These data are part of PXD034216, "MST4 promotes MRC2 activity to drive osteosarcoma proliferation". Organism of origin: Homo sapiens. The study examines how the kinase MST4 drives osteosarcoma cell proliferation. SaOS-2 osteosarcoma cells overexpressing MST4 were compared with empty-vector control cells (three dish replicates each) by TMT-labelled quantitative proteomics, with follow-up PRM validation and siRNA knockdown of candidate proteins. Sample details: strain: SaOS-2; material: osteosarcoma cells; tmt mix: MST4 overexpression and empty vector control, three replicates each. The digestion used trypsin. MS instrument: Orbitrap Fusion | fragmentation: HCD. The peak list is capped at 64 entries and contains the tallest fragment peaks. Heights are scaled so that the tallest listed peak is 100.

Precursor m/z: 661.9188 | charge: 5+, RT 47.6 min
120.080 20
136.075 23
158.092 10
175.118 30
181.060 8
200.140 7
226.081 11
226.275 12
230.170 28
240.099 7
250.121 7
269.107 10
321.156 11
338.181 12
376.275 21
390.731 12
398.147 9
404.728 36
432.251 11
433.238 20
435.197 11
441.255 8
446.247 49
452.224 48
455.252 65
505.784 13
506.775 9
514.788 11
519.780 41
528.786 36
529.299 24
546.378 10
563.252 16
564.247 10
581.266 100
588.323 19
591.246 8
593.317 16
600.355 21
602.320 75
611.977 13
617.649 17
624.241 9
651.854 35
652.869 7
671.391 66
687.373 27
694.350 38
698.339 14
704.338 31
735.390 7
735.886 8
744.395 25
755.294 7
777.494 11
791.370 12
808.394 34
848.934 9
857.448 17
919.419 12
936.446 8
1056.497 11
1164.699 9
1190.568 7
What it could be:
1. (tmt)-AVEAAHTFFVANPEHMEMQQNIENYR (99%)
Precursor mass error: -0.6 ppm
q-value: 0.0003
Protein match: Prolyl 3-hydroxylase 2 (P3H2, Q8IVL5)
Residues: 167-192
Taxon: Homo sapiens
Order taken from the database: A1-A4, P13-E14, M16-E17, M18-Q19
Fragment matches:
  120.080 imm(F)
  136.075 imm(Y)
  158.092 y1-NH3
  175.118 y1
  230.170 whole tag
  269.107 int(HM)
  321.156 y2-NH3
  338.181 y2
  398.147 int(EHM)
  404.728 b6²⁺
  435.197 y3-NH3
  446.247 b7-H2O²⁺
  452.224 y3
  455.252 b7²⁺
  519.780 b8-H2O²⁺
  528.786 b8²⁺
  563.252 y4-H2O
  581.266 y4
  593.317 b9-H2O²⁺
  600.355 b4
  602.320 b9²⁺
  617.649 b15³⁺
  624.241 int(PEHME)
  651.854 b10²⁺
  671.391 b5
  687.373 b11²⁺
  694.350 y5
  704.338 b17³⁺
  735.390 b12-H2O²⁺
  735.886 b12-NH3²⁺
  744.395 b12²⁺
  791.370 y6-NH3
  808.394 y6
  848.934 b14-NH3²⁺
  857.448 b14²⁺
  919.419 y7-NH3
  936.446 y7